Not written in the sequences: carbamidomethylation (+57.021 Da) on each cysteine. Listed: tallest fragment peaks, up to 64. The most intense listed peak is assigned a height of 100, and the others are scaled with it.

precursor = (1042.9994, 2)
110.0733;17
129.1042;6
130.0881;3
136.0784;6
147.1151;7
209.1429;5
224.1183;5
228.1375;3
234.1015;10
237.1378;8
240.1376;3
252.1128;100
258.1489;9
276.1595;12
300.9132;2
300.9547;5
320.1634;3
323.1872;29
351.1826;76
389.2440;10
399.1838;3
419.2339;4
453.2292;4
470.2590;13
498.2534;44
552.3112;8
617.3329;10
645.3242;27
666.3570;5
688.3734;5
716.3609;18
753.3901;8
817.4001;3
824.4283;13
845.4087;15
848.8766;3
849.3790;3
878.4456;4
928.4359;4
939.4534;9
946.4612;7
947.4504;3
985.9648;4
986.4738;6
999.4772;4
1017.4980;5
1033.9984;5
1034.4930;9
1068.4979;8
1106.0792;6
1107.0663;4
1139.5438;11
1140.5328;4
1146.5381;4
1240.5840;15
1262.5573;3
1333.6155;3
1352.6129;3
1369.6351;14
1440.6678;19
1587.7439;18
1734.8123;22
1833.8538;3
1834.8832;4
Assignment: GGHVFFAETAEDASNYIEK
Reliability: very high, 99%
Modifications: none
Elemental formula: C93H133N23O32
Calculated mass: 2083.9487 Da
Cleavages seen: 17 of 18
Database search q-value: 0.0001
Source protein: Component of an iron-sulfur oxidase (lutB, A0A1D2KNF7)
Position in protein: 81-99
Observed mass: 2083.984 Da
Stretches of unproven order: none
Ions assigned:
m/z 147.1151: y(1)
m/z 276.1595: y(2)
m/z 389.2440: y(3)
m/z 552.3112: y(4)
m/z 666.3570: y(5)
m/z 753.3901: y(6)
m/z 824.4283: y(7)
m/z 939.4534: y(8)
m/z 1068.4979: y(9)
m/z 1139.5438: y(10)
m/z 1240.5840: y(11)
m/z 1369.6351: y(12)
m/z 1440.6678: y(13)
m/z 1587.7439: y(14)
m/z 1734.8123: y(15)
m/z 985.9648: y(17)++
m/z 252.1128: b(3)
m/z 351.1826: b(4)
m/z 498.2534: b(5)
m/z 645.3242: b(6)
m/z 716.3609: b(7)
m/z 845.4087: b(8)
m/z 946.4612: b(9)
m/z 1017.4980: b(10)
m/z 1146.5381: b(11)
m/z 848.8766: b(16)++
m/z 129.1042: y(1)-H2O
m/z 130.0881: y(1)-NH3
m/z 258.1489: y(2)-H2O
m/z 1352.6129: y(12)-NH3
m/z 234.1015: b(3)-H2O
m/z 928.4359: b(9)-H2O
m/z 999.4772: b(10)-H2O
m/z 224.1183: a(3)
m/z 323.1872: a(4)
m/z 470.2590: a(5)
m/z 617.3329: a(6)
m/z 1033.9984: precursor-H2O++
m/z 1034.4930: precursor-NH3++
m/z 209.1429: internal HV-CO
m/z 237.1378: internal HV
m/z 110.0733: Imm-H
m/z 136.0784: Imm-Y
m/z 849.3790: b(16)++ M+1
m/z 986.4738: y(17)++ M+1

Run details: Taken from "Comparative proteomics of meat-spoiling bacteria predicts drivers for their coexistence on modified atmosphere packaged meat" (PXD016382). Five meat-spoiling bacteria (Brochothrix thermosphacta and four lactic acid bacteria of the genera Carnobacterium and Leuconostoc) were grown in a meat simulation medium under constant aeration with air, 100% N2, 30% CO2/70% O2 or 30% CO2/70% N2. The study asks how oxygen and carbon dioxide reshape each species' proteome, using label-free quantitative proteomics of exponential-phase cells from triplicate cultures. Experimental condition: material: bacterial cells; medium: meat simulation medium; time: exponential growth phase. Peptides were generated by digestion with trypsin. Tandem mass spectra were obtained on Q Exactive HF-X by means of HCD fragmentation.